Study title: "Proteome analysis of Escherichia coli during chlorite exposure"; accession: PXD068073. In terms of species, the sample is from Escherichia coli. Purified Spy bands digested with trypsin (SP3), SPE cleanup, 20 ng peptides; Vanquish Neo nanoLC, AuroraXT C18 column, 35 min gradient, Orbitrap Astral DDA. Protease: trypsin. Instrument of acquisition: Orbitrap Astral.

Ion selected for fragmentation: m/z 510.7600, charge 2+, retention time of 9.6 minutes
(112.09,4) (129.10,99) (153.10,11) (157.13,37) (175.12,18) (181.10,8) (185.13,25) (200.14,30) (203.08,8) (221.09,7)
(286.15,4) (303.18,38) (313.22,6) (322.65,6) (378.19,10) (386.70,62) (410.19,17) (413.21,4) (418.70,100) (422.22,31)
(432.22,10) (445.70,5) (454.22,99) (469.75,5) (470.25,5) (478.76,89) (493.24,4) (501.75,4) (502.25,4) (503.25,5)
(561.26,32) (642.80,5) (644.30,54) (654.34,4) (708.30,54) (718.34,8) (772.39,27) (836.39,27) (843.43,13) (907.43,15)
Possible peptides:
* IAKM[Oxidation]EEQR: 0.99
Mods: oxidation on M4
Elemental formula: C41H73N13O15S
Precursor error: -1.5 ppm
Bond coverage: 7 of 7
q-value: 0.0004
Taxon: Escherichia coli
Specificity: one end was not made by the enzyme
Stretches of unproven order: none
Fragment ions:
175.12	y1
303.18	y2
432.22	y3
561.26	y4
708.30	y5
836.39	y6
418.70	y6++
907.43	y7
454.22	y7++
185.13	b2
313.22	b3
718.34	b6
286.15	y2-NH3
644.30	y5-CH4SO
772.39	y6-CH4SO
386.70	y6-CH4SO++
410.19	y6-NH3++
843.43	y7-CH4SO
422.22	y7-CH4SO++
445.70	y7-NH3++
654.34	b6-CH4SO
157.13	a2
478.76	precursor-CH4SO++
501.75	precursor-H2O++
502.25	precursor-NH3++
200.14	internal AK
112.09	imm(R-NH3)